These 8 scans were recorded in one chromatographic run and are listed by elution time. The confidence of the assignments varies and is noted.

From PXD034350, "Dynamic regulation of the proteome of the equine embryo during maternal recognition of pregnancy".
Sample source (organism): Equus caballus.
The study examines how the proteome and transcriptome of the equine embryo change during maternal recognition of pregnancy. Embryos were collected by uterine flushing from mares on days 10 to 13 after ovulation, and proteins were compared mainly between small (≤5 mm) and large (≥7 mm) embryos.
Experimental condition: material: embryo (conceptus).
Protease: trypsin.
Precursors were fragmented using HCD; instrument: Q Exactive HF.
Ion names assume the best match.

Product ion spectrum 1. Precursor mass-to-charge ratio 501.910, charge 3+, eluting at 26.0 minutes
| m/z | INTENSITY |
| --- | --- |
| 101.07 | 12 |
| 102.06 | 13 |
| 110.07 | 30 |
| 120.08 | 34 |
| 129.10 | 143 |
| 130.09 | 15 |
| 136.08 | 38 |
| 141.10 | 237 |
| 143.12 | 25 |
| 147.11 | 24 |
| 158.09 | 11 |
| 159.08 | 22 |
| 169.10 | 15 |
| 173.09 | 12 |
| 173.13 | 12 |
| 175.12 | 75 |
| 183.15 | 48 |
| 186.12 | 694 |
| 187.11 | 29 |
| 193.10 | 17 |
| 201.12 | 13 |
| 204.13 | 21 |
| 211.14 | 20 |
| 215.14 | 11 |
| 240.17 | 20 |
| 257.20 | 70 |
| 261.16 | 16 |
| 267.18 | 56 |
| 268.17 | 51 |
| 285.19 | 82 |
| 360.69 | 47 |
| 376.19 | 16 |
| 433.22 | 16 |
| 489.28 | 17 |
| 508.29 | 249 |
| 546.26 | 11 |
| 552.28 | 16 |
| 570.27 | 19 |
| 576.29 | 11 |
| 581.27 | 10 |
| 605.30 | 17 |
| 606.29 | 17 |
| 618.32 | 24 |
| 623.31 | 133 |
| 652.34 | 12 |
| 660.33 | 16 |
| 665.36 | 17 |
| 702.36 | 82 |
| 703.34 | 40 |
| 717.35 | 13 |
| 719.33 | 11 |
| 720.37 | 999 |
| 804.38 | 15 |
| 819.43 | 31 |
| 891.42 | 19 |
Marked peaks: immonium E = 102.06 | immonium H = 110.07 | immonium F = 120.08 | y1-NH3 = 158.09 | y1 = 175.12 | a2 = 187.11 | y3 = 376.19 | y4 = 570.27 | y9²⁺ = 581.27
Ranking:
  DVKDESLFH(cam)SNR [tentative, 40%]

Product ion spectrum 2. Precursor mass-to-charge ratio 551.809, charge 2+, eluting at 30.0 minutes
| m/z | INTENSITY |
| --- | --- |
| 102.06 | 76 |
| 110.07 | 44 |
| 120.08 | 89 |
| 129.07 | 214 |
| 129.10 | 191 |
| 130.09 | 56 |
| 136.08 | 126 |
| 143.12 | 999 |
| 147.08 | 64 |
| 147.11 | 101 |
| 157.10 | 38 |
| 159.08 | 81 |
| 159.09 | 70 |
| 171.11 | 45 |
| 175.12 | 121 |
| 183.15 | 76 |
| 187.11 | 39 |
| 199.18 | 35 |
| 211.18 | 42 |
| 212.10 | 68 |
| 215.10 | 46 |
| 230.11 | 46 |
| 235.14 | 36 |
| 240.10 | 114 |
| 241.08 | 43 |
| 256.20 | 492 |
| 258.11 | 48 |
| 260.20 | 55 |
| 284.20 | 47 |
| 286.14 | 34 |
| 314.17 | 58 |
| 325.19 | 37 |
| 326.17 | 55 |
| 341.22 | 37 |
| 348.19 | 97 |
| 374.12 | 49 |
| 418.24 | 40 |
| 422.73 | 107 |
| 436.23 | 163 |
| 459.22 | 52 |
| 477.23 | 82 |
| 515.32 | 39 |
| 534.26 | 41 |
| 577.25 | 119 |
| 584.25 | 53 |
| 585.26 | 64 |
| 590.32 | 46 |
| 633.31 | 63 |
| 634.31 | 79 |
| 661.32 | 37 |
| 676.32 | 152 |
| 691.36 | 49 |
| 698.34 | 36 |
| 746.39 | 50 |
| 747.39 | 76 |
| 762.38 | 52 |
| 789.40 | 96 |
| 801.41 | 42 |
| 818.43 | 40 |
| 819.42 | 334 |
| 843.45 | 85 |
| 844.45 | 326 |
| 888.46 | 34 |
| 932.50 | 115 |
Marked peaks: immonium E = 102.06 | GA internal = 129.07 | y1-H2O = 129.10 | y1-NH3 = 130.09 | a1 = 143.12 | y1 = 147.11 | b1 = 171.11 | GAT-H2O internal = 212.10 | GAT internal = 230.11 | a2 = 256.20 | b2 = 284.20 | b3 = 341.22 | y3 = 348.19 | y4-H2O = 459.22 | y4 = 477.23 | y5 = 590.32 | y6 = 691.36 | y8-H2O = 801.41 | y8 = 819.42 | y9 = 932.50
Ranking:
  (cam)-ILGATIENSK [good, 85%]

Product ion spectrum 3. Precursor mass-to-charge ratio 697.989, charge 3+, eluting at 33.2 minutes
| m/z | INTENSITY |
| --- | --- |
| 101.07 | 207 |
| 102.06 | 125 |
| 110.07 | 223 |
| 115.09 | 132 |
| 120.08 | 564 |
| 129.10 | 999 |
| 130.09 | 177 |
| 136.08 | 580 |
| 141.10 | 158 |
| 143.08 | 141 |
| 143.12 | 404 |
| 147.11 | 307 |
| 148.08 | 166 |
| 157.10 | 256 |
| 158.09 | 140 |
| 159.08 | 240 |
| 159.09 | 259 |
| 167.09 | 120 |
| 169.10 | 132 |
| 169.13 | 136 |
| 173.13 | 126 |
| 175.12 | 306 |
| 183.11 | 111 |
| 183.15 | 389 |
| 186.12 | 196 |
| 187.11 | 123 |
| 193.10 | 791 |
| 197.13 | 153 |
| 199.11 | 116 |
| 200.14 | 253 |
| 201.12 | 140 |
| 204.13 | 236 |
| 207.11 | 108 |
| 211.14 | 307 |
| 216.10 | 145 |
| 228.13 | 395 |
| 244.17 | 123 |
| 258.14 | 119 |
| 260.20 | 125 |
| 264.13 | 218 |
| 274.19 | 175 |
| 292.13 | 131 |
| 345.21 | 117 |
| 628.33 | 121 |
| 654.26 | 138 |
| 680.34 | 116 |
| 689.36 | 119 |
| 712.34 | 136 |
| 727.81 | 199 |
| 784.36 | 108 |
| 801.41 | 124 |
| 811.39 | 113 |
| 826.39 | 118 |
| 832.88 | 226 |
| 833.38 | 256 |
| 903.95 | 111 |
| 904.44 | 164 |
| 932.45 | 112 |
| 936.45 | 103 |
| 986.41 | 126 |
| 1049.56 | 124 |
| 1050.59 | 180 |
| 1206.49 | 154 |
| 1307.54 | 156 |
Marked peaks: immonium E = 102.06 | immonium H = 110.07 | immonium F = 120.08 | a2 = 129.10 | immonium Y = 136.08 | b2 = 157.10 | a3 = 200.14 | b3 = 228.13 | y2 = 274.19 | y5 = 712.34 | y11²⁺ = 727.81 | y12²⁺ = 784.36 | y6 = 826.39 | y13²⁺ = 832.88 | y13²⁺ M+1 = 833.38 | y7 = 986.41 | y9 = 1206.49 | y10 = 1307.54
Ranking:
  GVAAEPLFTGYC(cam)NH(cam)EDRV [speculative, 30%]
  GVAAEPLFTGYC(cam)NHED(cam)RV [speculative, 25%]
  GVAAEPLFTGYC(cam)NHE(cam)DRV [speculative, 20%]
Positional isomers that this scan does not fully resolve.

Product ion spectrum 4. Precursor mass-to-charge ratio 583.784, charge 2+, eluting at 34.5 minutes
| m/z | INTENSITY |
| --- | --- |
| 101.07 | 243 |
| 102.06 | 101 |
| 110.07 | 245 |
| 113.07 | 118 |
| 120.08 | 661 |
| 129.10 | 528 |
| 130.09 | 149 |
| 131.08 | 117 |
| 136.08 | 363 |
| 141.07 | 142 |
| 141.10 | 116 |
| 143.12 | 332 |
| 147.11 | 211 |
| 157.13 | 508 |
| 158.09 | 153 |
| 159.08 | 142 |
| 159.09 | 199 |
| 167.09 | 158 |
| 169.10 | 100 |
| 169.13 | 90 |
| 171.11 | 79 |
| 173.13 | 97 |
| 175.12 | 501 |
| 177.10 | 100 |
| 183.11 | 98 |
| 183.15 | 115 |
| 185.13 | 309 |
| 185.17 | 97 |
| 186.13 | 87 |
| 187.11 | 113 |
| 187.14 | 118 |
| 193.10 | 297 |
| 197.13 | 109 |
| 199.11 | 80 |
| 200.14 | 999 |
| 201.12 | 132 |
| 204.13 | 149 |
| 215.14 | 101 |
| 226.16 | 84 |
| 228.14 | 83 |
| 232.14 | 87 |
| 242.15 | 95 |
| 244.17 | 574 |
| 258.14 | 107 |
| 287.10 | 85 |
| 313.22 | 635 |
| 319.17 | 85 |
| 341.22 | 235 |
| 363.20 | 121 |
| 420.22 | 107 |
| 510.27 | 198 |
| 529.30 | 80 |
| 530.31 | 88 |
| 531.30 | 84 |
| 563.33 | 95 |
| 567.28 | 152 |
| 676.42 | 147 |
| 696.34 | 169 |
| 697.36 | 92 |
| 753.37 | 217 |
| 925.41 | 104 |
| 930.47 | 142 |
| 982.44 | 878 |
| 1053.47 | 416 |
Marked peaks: immonium F = 120.08 | a2 = 157.13 | y1-NH3 = 158.09 | immonium W = 159.09 | y1 = 175.12 | b2 = 185.13 | b3 = 242.15 | GGD(cam) internal = 287.10 | y3 = 363.20 | y4 = 510.27 | y5 = 696.34 | y7 = 925.41 | y8 = 982.44 | y9 = 1053.47
Ranking:
  LAGGD(cam)WFTSR [fair, 70%]

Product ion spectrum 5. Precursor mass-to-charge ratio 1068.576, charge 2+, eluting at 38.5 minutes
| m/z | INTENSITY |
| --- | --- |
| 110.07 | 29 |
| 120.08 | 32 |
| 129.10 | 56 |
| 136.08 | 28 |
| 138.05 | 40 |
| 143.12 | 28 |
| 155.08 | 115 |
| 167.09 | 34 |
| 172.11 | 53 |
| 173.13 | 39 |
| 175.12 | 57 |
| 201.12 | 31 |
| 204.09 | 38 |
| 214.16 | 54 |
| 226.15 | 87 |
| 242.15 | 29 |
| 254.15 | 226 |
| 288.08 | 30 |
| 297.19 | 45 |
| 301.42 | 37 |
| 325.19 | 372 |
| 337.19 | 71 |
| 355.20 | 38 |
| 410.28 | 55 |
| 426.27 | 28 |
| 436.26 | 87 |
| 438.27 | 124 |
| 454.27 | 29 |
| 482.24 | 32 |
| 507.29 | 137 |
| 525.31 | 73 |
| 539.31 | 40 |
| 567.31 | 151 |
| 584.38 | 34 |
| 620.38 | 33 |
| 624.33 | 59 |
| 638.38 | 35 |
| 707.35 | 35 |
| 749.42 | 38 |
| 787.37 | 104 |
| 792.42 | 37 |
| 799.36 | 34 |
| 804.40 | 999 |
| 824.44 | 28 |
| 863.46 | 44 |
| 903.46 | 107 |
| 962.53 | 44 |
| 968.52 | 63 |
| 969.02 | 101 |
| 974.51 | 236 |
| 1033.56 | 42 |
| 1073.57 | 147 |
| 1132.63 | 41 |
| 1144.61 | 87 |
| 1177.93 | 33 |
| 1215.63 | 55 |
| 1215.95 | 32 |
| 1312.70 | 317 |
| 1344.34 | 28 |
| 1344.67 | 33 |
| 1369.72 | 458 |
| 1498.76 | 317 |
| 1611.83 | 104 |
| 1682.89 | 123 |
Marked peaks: no assignments
Ranking: no confident match

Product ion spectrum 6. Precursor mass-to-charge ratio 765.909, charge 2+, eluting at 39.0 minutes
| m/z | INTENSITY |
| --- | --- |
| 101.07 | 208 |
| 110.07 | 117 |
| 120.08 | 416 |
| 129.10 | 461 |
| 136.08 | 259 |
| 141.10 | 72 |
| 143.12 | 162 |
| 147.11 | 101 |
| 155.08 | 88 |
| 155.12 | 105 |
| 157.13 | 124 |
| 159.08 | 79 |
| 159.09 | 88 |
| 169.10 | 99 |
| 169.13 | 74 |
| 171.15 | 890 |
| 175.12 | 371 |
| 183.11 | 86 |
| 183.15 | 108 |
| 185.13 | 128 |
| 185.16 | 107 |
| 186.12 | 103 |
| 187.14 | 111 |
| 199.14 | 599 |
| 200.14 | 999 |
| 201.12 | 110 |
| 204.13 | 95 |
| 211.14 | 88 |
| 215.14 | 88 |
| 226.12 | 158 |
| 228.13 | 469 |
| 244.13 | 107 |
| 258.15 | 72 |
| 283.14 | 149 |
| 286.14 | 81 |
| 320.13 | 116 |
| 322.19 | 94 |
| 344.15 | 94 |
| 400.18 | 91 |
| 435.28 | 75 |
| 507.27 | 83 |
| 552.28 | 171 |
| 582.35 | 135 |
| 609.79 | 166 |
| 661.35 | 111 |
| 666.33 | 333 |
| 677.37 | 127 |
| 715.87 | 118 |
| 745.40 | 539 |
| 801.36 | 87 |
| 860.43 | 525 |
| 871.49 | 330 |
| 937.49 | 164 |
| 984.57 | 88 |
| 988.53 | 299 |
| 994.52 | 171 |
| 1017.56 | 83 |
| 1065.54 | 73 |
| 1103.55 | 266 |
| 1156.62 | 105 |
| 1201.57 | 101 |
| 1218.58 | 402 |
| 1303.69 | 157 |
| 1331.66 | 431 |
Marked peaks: a1 = 101.07 | immonium F = 120.08 | y1-H2O = 129.10 | y1 = 147.11 | a2 = 200.14 | b2 = 228.13 | y2-H2O = 258.15 | GDL internal = 286.14 | FGD internal = 320.13 | y7 = 661.35 | y9 = 871.49 | y10 = 984.57 | y12 = 1156.62 | y13 = 1303.69
Ranking:
  (cam)-AVFGDLPLGAGTVEK [speculative, 35%]

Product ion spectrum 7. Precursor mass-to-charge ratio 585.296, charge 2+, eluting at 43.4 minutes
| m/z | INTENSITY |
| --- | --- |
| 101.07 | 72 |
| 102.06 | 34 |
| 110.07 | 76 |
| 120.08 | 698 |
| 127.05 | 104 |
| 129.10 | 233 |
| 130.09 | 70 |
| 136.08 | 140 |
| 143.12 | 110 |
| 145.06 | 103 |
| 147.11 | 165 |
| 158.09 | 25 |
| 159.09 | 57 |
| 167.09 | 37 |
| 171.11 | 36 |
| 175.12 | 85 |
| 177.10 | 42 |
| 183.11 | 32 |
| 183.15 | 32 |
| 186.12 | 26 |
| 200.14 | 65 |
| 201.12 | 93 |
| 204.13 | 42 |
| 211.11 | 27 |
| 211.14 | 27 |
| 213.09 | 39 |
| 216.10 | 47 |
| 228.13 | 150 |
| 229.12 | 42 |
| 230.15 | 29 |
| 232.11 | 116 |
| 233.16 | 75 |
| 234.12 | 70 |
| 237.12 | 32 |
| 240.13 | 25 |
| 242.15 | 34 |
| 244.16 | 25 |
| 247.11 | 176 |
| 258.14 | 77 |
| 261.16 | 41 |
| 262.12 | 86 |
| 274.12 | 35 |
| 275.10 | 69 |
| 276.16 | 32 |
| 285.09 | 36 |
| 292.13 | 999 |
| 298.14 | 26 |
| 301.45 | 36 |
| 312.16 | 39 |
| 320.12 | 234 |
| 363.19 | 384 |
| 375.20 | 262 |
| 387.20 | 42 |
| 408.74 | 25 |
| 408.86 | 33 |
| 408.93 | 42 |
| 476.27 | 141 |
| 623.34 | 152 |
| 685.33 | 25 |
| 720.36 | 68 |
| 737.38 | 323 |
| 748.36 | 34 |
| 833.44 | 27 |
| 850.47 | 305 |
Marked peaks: immonium E = 102.06 | immonium F = 120.08 | y1-H2O = 129.10 | y1-NH3 = 130.09 | a1 = 145.06 | y1 = 147.11 | IS-H2O internal = 183.11 | IN-CO internal = 200.14 | IS internal = 201.12 | IN internal = 228.13 | FI-CO internal = 233.16 | NF-CO internal = 234.12 | y2-H2O = 258.14 | FI internal = 261.16 | NF internal = 262.12 | y2 = 276.16 | a2 = 292.13 | b2 = 320.12 | y3 = 363.19 | FIN internal = 375.20 | y4 = 476.27 | y5 = 623.34 | y6-NH3 = 720.36 | y6 = 737.38 | y7-NH3 = 833.44 | y7 = 850.47
Ranking:
  (cam)-DFINFISEK [tentative, 45%]
  D(cam)FINFISEK [speculative, 25%]
Positional isomers that this scan does not fully resolve.

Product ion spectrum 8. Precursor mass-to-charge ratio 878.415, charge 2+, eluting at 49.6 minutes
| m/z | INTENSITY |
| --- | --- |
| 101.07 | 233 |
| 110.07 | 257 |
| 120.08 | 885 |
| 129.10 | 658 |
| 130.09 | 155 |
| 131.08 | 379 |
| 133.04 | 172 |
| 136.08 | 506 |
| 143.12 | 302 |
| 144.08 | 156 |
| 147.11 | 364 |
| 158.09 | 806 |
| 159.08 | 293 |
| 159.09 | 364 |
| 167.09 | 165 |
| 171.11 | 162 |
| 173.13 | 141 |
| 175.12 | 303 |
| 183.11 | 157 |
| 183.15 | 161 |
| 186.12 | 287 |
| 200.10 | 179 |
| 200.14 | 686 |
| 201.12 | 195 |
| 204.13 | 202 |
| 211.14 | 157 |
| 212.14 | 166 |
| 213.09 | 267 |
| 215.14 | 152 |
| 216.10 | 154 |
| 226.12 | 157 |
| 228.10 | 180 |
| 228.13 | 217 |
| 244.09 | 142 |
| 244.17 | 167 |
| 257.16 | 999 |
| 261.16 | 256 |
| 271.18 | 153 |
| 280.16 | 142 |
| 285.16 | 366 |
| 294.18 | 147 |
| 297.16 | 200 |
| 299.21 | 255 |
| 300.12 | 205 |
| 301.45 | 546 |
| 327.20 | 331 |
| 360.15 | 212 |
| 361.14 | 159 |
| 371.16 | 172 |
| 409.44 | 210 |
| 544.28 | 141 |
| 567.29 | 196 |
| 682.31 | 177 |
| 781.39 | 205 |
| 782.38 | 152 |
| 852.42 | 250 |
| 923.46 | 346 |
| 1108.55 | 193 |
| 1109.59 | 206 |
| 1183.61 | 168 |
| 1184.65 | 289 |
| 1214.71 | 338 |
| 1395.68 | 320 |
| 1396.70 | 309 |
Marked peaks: immonium F = 120.08 | y1-H2O = 129.10 | y1-NH3 = 130.09 | a1 = 131.08 | y1 = 147.11 | b1 = 159.08 | immonium W = 159.09 | b2-H2O = 228.10 | y2 = 294.18 | SDP internal = 300.12 | PDF internal = 360.15 | b3 = 361.14 | PDFLA internal = 544.28 | y4 = 567.29 | y5 = 682.31 | y6 = 781.39 | y7 = 852.42 | y8 = 923.46 | y10 = 1183.61 | y12 = 1395.68
Ranking:
  (cam)-TSDPDFLAAVDSWFK [good, 90%]